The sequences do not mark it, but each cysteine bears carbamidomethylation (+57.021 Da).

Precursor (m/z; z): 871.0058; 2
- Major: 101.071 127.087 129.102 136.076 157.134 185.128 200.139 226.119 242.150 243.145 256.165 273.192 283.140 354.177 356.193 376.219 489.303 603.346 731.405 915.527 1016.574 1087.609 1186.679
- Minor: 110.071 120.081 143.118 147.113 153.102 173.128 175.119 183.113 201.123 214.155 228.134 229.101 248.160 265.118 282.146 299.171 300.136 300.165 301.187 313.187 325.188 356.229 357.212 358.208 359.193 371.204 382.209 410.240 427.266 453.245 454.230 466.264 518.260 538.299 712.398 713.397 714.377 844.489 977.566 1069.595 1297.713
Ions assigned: 147.11 y1 +K, 248.16 y2 +T, 376.22 y3 +Q, 489.30 y4 +L, 603.35 y5 +N, 731.41 y6 +Q, 844.49 y7 +L, 915.53 y8 +A, 1016.57 y9 +T, 1087.61 y10 +A, 1186.68 y11 +V, 228.13 b2 +[+43.0058]-AL, 299.17 b3 +A, 427.27 b4 +K, 129.10 y1-18, 358.21 y3-18, 359.19 y3-17, 713.40 y6-18, 714.38 y6-17, 1069.60 y10-18, 1297.71 y12-17, 410.24 b4-17, 538.30 b5-17, 200.14 a2, 313.19 internal-ALQ, 356.19 internal-LQN, 356.23 internal-KQV, 357.21 internal-ATAL, 101.07 imm. Q
Candidates, best first: {"[+43.0058]-ALAKQVATALQNLQTK": 0.90, "ALAK[+43.0058]QVATALQNLQTK": 0.05}
The doubt is over which residue is modified.
Elemental formula: C75H133N23O24; Monoisotopic mass: 1739.9894 Da; Mass error: +4.4 ppm; Backbone bonds with an ion: 14 of 15; Protein: Vinculin (VCL, P18206); Species: Homo sapiens; Observed mass: 1739.997 Da; Stretches of unproven order: A1-L2

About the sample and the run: Organism(s): Homo sapiens. Sample details: clinical group: histologically normal; time: adult; material: CD4+ T cells; extract: SDS-PAGE gel protein fractionation; method: gel fractionation, LTQ Orbitrap Velos; fraction: 36. Digestion was done with trypsin. The method of fragmentation was HCD.